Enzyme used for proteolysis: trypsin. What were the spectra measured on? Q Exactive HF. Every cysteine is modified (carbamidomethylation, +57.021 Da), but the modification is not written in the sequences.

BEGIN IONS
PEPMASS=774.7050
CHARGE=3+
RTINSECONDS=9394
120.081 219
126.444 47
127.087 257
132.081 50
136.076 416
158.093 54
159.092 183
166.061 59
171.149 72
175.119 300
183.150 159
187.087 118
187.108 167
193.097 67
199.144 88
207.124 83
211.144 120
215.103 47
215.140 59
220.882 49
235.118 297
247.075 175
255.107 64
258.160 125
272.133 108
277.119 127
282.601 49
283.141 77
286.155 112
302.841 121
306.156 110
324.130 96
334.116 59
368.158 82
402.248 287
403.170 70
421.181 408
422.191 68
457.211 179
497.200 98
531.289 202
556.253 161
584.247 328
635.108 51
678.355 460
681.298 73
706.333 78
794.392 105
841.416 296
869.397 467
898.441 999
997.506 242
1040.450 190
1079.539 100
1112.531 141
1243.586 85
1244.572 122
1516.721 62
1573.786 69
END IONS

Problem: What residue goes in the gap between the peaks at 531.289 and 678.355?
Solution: Taking the difference yields 147.066, in agreement with phenylalanine (F), residue mass 147.068.

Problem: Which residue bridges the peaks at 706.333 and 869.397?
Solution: Taking the difference yields 163.064, in agreement with tyrosine (Y), residue mass 163.063.

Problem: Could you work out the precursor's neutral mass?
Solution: 2321.093 Da, where the mass equals 3 times (m/z − 1.00728).

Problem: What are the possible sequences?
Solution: {"VWPHADYPLMDVGYFELNR": "secure, 99%"}

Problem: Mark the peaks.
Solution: 175.119 (y_1 +R), 402.248 (y_3 +LN), 531.289 (y_4 +E), 678.355 (y_5 +F), 841.416 (y_6 +Y), 898.441 (y_7 +G), 997.506 (y_8 +V), 1112.531 (y_9 +D), 1243.586 (y_10 +M), 286.155 (b_2 +VW), 706.333 (b_6), 869.397 (b_7 +Y), 1079.539 (b_9 +PL), 158.093 (y_1-NH3), 272.133 (y_2-NH3), 258.160 (a_2), 183.150 (int(PL-CO)), 187.108 (int(DV-CO)), 207.124 (int(PH-CO)), 211.144 (int(PL)), 215.103 (int(DV)), 235.118 (int(PH)), 247.075 (int(MD)), 277.119 (int(FE)), 306.156 (int(PHA)), 324.130 (int(HAD)), 368.158 (int(GYF)), 421.181 (int(PHAD)), 457.211 (int(PLMD)), 497.200 (int(GYFE)), 584.247 (int(PHADY)), 681.298 (int(PHADYP)), 120.081 (imm(F)), 136.076 (imm(Y)), 159.092 (imm(W))

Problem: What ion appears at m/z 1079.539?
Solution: m/z 1079.539 is due to b_9, that is, the first 9 residues (VWPHADYPL), charge 1+.

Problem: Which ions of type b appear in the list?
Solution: b2, b6, b7 and b9.

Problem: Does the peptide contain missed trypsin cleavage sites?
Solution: Missed cleavages: none.

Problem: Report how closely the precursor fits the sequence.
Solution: From the calculated m/z, 774.7053, an error of -0.3 ppm follows.